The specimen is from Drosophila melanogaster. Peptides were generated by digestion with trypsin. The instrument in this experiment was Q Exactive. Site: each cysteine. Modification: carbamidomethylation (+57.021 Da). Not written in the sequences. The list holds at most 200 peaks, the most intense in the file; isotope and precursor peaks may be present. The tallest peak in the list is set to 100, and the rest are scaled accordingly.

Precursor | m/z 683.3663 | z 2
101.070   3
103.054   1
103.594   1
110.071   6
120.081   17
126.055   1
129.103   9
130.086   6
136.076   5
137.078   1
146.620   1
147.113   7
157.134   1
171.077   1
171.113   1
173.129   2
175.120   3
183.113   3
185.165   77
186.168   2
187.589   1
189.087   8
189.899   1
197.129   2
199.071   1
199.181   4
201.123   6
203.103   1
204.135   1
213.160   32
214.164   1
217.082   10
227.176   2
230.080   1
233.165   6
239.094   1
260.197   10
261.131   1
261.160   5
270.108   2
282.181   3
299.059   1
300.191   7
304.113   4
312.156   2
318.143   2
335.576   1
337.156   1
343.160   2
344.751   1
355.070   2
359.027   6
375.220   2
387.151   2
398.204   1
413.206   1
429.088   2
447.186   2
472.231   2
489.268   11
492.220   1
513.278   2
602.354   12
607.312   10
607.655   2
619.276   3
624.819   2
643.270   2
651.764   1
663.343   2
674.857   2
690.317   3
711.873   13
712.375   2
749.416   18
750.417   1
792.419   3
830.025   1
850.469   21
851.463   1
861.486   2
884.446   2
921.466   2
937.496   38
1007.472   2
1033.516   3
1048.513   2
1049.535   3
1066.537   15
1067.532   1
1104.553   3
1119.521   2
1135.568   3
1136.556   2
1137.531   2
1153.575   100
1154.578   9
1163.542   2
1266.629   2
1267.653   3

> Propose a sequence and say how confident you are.
VLSESTFLNDLK
Probability: 99%
Next best: none

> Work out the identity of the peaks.
y1 (147.113), y2 (260.197), y3 (375.220), y4 (489.268), y5 (602.354), y6 (749.416), y7 (850.469), y8 (937.496), y9 (1066.537), y10 (1153.575), b2 (213.160), b3 (300.191), y1-H2O (129.103), y1-NH3 (130.086), y10-H2O (1135.568), y10-NH3 (1136.556), y11-H2O^2 (624.819), b3-H2O (282.181), a2 (185.165), p-NH3^2 (674.857), internal ST-H2O (171.077), internal LS-CO (173.129), internal LS-H2O (183.113), internal ST (189.087), internal SE-H2O (199.071), internal LS (201.123), internal SE (217.082), internal FL-CO (233.165), internal FL (261.160), internal SES (304.113), internal LND (343.160), immonium F (120.081), a2 isotope (186.168), b2 isotope (214.164), y6 isotope (750.417), y9 isotope (1067.532), y10 isotope (1154.578)

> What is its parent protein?
Dynein axonemal heavy chain 2 (kl-2, Q5LJP0), residues 3183 to 3194 (not unique: other genes encoding it, 1).

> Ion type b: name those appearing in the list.
b2 and b3.

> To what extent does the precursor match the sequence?
Since the calculated m/z is 683.3666, the error works out to -0.5 ppm.